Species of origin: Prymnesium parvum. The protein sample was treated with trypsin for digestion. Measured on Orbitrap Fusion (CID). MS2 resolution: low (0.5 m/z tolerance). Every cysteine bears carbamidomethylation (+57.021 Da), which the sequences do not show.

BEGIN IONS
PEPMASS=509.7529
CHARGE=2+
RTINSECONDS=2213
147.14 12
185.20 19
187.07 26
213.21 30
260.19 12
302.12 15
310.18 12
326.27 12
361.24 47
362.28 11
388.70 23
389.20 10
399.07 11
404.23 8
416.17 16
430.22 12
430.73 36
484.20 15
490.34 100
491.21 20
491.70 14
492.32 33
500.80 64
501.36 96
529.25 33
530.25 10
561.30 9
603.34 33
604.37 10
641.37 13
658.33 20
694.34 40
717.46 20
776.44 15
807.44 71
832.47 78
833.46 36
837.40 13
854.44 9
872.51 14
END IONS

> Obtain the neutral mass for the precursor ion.
Neutral mass: 1017.491 Da; formula: (m/z − 1.00728) × 2.

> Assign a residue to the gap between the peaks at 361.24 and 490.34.
Here the gap is 129.10, a match for glutamate (E) with its residue mass of 129.04.

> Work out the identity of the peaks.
[(147.14, "y1"), (187.07, "b2"), (260.19, "y2"), (302.12, "b3"), (361.24, "y3"), (362.28, "y3 M+1"), (399.07, "b4-NH3"), (416.17, "b4"), (490.34, "y4"), (491.21, "y4 M+1"), (500.80, "precursor-H2O²⁺"), (529.25, "b5"), (530.25, "b5 M+1"), (603.34, "y5"), (604.37, "y5 M+1"), (658.33, "b6"), (717.46, "y6"), (832.47, "y7"), (833.46, "y7 M+1"), (854.44, "b8-H2O"), (872.51, "b8")]

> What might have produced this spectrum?
1. ADDNIETIK, 99%

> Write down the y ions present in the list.
y1, y2, y3, y4, y5, y6 and y7.